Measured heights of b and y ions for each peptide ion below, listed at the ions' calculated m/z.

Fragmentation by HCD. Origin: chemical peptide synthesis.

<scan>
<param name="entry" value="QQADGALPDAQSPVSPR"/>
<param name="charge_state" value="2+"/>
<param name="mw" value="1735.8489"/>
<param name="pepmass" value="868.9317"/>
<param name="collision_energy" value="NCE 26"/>
<moz>257.1244 272.1717 328.1616 359.2037 443.1885 500.2100 527.2698 555.3250 571.2471 583.8118 642.3569 684.3311 770.4155 841.4526 896.4108 956.4796 1053.5323 1095.5065 1166.6165 1182.5386 1237.6536 1294.6750 1409.7019 1480.7390</moz>
<RelativeIntensity>9 5 4 5 3 1 5 10 6 4 9 16 4 8 1 2 100 1 15 2 3 6 4 6</RelativeIntensity>
<assignment>"b2" "y2" "b3" "y3" "b4" "b5" "y10(2+)" "y5" "b6" "y11(2+)" "y6" "b7" "y7" "y8" "b9" "y9" "y10" "b11" "y11" "b12" "y12" "y13" "y14" "y15"</assignment>
</scan>

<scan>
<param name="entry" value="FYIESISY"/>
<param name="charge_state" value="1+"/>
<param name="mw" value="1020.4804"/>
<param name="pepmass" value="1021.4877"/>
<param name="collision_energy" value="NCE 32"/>
<moz>182.0812 269.1132 311.1390 382.1973 424.2231 553.2657 640.2977</moz>
<RelativeIntensity>3 16 100 1 27 11 8</RelativeIntensity>
<assignment>"y1" "y2" "b2" "y3" "b3" "b4" "b5"</assignment>
</scan>

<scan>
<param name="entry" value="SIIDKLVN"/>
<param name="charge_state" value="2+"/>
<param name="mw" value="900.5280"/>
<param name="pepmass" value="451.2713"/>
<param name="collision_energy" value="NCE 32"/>
<moz>133.0608 201.1234 232.1292 345.2133 351.2133 429.2344 473.3082 557.3293 588.3351 670.4134 701.4192</moz>
<RelativeIntensity>45 72 9 4 3 4 17 9 53 17 100</RelativeIntensity>
<assignment>"y1" "b2" "y2" "y3" "y6(2+)" "b4" "y4" "b5" "y5" "b6" "y6"</assignment>
</scan>

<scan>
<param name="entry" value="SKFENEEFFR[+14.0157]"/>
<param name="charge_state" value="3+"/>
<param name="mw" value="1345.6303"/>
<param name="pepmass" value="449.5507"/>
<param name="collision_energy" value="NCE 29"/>
<moz>189.1346 216.1343 242.1394 336.2030 363.2027 368.1690 483.2714 492.2453 606.2882 612.3140 735.3308 741.3566 855.3995 864.3734</moz>
<RelativeIntensity>30 16 6 55 6 2 100 11 9 40 9 5 3 2</RelativeIntensity>
<assignment>"y1" "b2" "y3(2+)" "y2" "b3" "b6(2+)" "y3" "b4" "b5" "y4" "b6" "y5" "y6" "b7"</assignment>
</scan>

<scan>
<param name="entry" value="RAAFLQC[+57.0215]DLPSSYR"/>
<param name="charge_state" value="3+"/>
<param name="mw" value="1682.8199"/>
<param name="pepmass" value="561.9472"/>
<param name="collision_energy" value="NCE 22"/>
<moz>280.1712 299.1826 305.1532 344.2005 361.6952 424.2158 425.2143 446.2510 481.7293 499.2240 512.2463 538.2713 559.3351 563.2533 609.2991 687.3937 722.3832 837.4101 962.4512 997.4407 1075.5353</moz>
<RelativeIntensity>5 3 35 9 3 8 2 14 19 5 4 10 21 2 100 25 9 13 32 16 13</RelativeIntensity>
<assignment>"b5(2+)" "b3" "y5(2+)" "b6(2+)" "y6(2+)" "b7(2+)" "y3" "b4" "b8(2+)" "y8(2+)" "y4" "b9(2+)" "b5" "y9(2+)" "y5" "b6" "y6" "y7" "b8" "y8" "b9"</assignment>
</scan>

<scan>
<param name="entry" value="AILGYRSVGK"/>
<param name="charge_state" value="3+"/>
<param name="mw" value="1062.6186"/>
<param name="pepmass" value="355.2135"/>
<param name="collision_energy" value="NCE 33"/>
<moz>147.1128 185.1284 204.1343 303.2027 355.2032 383.7140 390.2347 440.2560 546.3358 709.3992 766.4206 879.5047</moz>
<RelativeIntensity>29 23 40 4 9 36 8 35 10 17 100 7</RelativeIntensity>
<assignment>"y1" "b2" "y2" "y3" "y6(2+)" "y7(2+)" "y4" "y8(2+)" "y5" "y6" "y7" "y8"</assignment>
</scan>

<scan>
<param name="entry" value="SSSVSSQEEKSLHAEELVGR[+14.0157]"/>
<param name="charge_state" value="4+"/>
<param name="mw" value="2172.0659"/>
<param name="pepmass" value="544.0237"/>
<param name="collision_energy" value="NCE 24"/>
<moz>175.0713 262.1034 462.7485 575.9637 604.9744 637.9972 667.0079 691.3754 696.0186 716.3937 755.8966 787.4308 863.4420 906.9579</moz>
<RelativeIntensity>11 1 1 7 50 23 100 1 11 2 2 2 1 4</RelativeIntensity>
<assignment>"b2" "b3" "y8(2+)" "y15(3+)" "y16(3+)" "y17(3+)" "y18(3+)" "y12(2+)" "y19(3+)" "y6" "y13(2+)" "y7" "y15(2+)" "y16(2+)"</assignment>
</scan>

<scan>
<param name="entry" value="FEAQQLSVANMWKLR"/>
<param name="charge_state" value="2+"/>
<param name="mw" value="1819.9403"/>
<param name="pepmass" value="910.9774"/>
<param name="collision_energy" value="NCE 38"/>
<moz>175.1190 277.1183 288.2030 348.1554 416.2980 459.7525 476.2140 509.2867 552.8028 602.3773 604.2725 609.3448 733.4178 847.4607 918.4978 1017.5662 1104.5983 1217.6824 1345.7408 1473.7994 1544.8365</moz>
<RelativeIntensity>27 100 16 28 17 2 12 2 2 15 5 1 12 21 55 34 99 57 30 5 5</RelativeIntensity>
<assignment>"y1" "b2" "y2" "b3" "y3" "y7(2+)" "b4" "y8(2+)" "y9(2+)" "y4" "b5" "y10(2+)" "y5" "y6" "y7" "y8" "y9" "y10" "y11" "y12" "y13"</assignment>
</scan>

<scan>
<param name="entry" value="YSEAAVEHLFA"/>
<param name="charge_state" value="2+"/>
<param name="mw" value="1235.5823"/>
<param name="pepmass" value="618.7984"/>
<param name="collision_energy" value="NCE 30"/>
<moz>237.1234 251.1026 380.1452 444.1983 451.1823 487.2664 616.3090 715.3774 786.4145 857.4516 887.3893 986.4942 1000.4734 1073.5262</moz>
<RelativeIntensity>25 100 19 28 19 30 40 35 61 56 21 55 27 56</RelativeIntensity>
<assignment>"y2" "b2" "b3" "b8(2+)" "b4" "y4" "y5" "y6" "y7" "y8" "b8" "y9" "b9" "y10"</assignment>
</scan>

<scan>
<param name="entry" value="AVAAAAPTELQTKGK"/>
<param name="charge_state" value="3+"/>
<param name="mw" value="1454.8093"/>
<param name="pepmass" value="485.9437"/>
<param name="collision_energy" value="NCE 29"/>
<moz>147.1128 171.1128 204.1343 242.1499 313.1870 332.2292 384.2242 402.2347 433.2769 452.7585 501.2849 536.8035 561.3355 572.3220 607.8406 643.3591 674.4196 782.4043 803.4622 904.5098 1001.5626 1072.5997 1143.6368</moz>
<RelativeIntensity>3 42 6 13 3 3 2 2 7 3 100 28 7 16 14 24 9 1 9 13 73 6 4</RelativeIntensity>
<assignment>"y1" "b2" "y2" "b3" "b4" "y3" "b5" "y7(2+)" "y4" "y8(2+)" "y9(2+)" "y10(2+)" "y5" "y11(2+)" "y12(2+)" "y13(2+)" "y6" "b9" "y7" "y8" "y9" "y10" "y11"</assignment>
</scan>

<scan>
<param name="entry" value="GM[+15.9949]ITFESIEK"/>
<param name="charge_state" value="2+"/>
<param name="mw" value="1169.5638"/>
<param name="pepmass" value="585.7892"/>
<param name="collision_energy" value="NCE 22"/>
<moz>147.1128 205.0641 276.1554 318.1482 389.2395 419.1959 476.2715 483.7608 557.2784 566.2643 605.3141 695.3069 752.3825 853.4302 966.5142 1024.4656</moz>
<RelativeIntensity>6 100 7 32 2 18 10 5 8 3 13 2 28 66 52 1</RelativeIntensity>
<assignment>"y1" "b2" "y2" "b3" "y3" "b4" "y4" "y8(2+)" "y9(2+)" "b5" "y5" "b6" "y6" "y7" "y8" "b9"</assignment>
</scan>